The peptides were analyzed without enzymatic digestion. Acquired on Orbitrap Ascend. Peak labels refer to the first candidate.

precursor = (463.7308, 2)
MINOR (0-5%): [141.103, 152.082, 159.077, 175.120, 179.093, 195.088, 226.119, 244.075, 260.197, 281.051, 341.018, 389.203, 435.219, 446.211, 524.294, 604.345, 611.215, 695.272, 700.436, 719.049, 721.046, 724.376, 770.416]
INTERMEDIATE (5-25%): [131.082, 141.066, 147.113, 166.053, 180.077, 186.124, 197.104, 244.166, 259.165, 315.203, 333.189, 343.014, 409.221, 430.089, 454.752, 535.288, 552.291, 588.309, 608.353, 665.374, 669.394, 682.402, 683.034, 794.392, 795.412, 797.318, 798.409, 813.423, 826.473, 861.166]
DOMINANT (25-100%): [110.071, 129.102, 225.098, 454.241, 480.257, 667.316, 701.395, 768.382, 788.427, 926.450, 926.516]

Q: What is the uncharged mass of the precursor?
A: 925.447 Da, obtained as 2 × (m/z − 1.00728).

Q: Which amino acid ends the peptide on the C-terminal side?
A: Arginine, i.e. R.

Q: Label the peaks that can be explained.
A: 175.120 y1, 409.221 y3, 480.257 y4, 608.353 y5, 665.374 y6, 333.189 y6++, 768.382 y7, 435.219 y8++, 159.077 b2, 141.066 b2-H2O, 244.075 b3-H2O, 131.082 a2, 926.450 precursor

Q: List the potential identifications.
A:
  GTCGKAFSR (confidence 0.99)

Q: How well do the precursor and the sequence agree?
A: Theoretical m/z = 463.7293, thus error = +3.3 ppm.

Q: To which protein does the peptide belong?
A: Zinc finger protein SNAI1 (SNAI1, O95863), residues 183 to 191.

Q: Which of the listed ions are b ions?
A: b2.

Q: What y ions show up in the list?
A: y1, y3, y4, y5, y6, y7 and y8.